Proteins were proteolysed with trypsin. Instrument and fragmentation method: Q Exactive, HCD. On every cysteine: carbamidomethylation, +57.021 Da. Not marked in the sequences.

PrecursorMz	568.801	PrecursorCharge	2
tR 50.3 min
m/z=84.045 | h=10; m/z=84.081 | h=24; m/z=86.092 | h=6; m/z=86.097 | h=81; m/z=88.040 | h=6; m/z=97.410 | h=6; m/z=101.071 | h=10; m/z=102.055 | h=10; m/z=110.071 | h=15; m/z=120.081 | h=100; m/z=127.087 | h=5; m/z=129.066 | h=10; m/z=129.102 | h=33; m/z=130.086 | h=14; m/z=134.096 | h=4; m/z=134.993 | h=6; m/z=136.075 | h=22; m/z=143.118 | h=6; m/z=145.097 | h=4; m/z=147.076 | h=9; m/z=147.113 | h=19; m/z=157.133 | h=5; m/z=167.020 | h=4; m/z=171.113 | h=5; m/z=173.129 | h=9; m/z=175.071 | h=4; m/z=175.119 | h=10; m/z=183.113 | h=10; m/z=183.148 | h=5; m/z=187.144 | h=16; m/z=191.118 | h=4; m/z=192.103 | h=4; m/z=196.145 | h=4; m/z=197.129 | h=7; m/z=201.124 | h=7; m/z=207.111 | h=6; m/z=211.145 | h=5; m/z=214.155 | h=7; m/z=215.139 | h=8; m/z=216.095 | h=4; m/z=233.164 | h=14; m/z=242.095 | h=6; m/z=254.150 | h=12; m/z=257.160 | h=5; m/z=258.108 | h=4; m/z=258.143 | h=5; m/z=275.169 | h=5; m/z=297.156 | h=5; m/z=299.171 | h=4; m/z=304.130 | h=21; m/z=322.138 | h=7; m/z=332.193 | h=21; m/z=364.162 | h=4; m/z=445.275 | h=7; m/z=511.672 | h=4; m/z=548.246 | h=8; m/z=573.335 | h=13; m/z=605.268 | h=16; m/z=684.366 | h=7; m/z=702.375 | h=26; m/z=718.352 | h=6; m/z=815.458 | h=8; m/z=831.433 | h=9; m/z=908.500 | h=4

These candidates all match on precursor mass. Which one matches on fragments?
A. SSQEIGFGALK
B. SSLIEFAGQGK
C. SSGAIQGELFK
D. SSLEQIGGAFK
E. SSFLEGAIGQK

SSFLEGAIGQK, option E. The b and y ions that match come to 2 for A, 3 for B, 2 for C, 2 for D and 9 for E.

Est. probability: 0.99
Identified fragments:
E-H2O immonium: 84.045
K-NH3 immonium: 84.081
L/I immonium: 86.097
Q immonium: 101.071
E immonium: 102.055
F immonium: 120.081
internal GA: 129.066
y(1)-H2O: 129.102
y(1)-NH3: 130.086
internal IG-CO: 143.118
a(2): 147.076
y(1): 147.113
internal IG: 171.113
b(2): 175.071
y(2)-H2O: 257.160
internal EGA: 258.108
y(2)-NH3: 258.143
y(2): 275.169
internal IGQ: 299.171
b(3)-H2O: 304.130
b(3): 322.138
y(3): 332.193
y(4): 445.275
y(6): 573.335
y(7)-H2O: 684.366
y(7): 702.375
y(8): 815.458